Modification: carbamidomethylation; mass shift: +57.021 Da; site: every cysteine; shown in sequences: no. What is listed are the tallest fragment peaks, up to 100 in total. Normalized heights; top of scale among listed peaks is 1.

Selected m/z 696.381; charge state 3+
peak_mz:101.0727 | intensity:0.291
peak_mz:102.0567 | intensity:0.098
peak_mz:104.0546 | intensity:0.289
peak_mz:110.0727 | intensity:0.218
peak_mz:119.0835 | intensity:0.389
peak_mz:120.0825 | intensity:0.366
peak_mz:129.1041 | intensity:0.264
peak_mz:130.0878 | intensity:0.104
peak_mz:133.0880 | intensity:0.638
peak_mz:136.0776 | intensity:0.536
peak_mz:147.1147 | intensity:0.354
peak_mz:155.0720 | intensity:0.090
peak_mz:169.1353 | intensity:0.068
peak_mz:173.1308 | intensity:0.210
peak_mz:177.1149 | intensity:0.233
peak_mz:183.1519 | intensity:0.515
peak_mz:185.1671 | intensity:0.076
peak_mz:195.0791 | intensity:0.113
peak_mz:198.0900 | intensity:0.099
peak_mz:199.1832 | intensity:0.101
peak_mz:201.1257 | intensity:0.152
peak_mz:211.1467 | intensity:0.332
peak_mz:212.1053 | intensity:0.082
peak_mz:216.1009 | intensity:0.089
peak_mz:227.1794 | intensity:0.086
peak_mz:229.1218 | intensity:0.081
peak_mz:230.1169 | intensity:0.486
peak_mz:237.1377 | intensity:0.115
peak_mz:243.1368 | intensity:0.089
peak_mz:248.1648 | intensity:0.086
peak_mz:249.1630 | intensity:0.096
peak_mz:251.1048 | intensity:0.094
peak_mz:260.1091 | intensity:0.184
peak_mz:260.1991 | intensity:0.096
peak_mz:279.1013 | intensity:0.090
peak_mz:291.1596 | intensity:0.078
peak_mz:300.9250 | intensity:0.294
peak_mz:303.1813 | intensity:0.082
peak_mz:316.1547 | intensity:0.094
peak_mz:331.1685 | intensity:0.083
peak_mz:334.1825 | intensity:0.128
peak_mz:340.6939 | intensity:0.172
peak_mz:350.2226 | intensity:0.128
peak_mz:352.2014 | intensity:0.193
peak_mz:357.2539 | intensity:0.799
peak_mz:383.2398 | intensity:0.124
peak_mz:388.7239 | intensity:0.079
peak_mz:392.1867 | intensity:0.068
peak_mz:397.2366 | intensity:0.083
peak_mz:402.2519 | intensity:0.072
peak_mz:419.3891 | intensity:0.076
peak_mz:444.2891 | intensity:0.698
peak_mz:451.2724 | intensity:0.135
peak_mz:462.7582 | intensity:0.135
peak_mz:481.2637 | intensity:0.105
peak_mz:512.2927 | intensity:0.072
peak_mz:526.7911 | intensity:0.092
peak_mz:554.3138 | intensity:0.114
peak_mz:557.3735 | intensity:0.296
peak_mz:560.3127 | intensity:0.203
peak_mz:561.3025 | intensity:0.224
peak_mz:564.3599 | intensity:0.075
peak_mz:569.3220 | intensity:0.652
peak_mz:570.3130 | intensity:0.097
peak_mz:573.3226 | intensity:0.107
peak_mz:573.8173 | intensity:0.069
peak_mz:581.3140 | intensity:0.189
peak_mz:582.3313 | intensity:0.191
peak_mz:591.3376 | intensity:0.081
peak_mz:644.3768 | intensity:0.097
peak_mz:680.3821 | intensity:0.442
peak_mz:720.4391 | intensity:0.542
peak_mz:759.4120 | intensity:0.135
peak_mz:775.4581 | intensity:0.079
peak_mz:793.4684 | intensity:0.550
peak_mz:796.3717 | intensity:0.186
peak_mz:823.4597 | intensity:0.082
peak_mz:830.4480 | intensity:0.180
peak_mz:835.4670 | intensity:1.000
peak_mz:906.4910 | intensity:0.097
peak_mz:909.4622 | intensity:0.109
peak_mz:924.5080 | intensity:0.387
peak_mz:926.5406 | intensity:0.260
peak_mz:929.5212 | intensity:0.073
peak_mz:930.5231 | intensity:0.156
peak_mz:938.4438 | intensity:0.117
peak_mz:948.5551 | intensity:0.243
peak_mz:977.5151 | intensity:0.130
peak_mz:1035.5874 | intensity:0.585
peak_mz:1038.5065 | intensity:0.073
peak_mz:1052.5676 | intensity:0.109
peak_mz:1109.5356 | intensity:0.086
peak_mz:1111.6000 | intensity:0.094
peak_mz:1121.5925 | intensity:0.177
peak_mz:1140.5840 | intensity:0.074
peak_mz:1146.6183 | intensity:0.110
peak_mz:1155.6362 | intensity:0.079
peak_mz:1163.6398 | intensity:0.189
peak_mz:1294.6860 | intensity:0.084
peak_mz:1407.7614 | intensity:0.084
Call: TQTIHVLMQSLDYLSPLK, probability 90%
Calculated mass: 2086.1133 Da
Backbone bonds with an ion: 15 of 17
From protein: Exodeoxyribonuclease 7 large subunit (xseA, A0A2R8A1P5)
Stretches of unproven order: T1-Q2, I4-H5
Peak annotations: imm(Q) = 101.07 | imm(M) = 104.05 | imm(H) = 110.07 | y1-H2O = 129.10 | y1-NH3 = 130.09 | imm(Y) = 136.08 | y1 = 147.11 | int(SL-CO) = 173.13 | int(PL-CO) = 183.15 | int(QS-H2O) = 198.09 | int(SL) = 201.13 | int(PL) = 211.15 | b2-H2O = 212.11 | int(QS) = 216.10 | int(LD) = 229.12 | b2 = 230.12 | int(HV) = 237.14 | int(DY-CO) = 251.10 | int(MQ) = 260.11 | y2 = 260.20 | int(DY) = 279.10 | b5²⁺ = 291.16 | int(SLD) = 316.15 | b3 = 331.17 | b6²⁺ = 340.69 | int(IHV) = 350.22 | int(TIH) = 352.20 | y3 = 357.25 | b7-NH3²⁺ = 388.72 | int(LDY) = 392.19 | b7²⁺ = 397.24 | y4 = 444.29 | int(TIHV) = 451.27 | b8²⁺ = 462.76 | int(HVLM) = 481.26 | b9²⁺ = 526.79 | y5 = 557.37 | b10-H2O²⁺ = 561.30 | y10-H2O²⁺ = 573.32 | y10-NH3²⁺ = 573.82 | b5 = 581.31 | y10²⁺ = 582.33 | b6 = 680.38 | y6 = 720.44 | b7-H2O = 775.46 | b7 = 793.47 | y7 = 835.47 | b8-H2O = 906.49 | b8 = 924.51 | y16²⁺ = 929.52 | y8 = 948.56 | y9 = 1035.59 | b9 = 1052.57 | b10-H2O = 1121.59 | y10-NH3 = 1146.62 | y10 = 1163.64 | y11 = 1294.69 | y12 = 1407.76

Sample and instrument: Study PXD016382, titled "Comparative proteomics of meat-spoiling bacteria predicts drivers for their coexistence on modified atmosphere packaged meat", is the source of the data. Sample details: material: bacterial cells; medium: meat simulation medium; time: exponential growth phase. Protease: trypsin. Fragmentation by HCD; spectra measured on Q Exactive HF-X.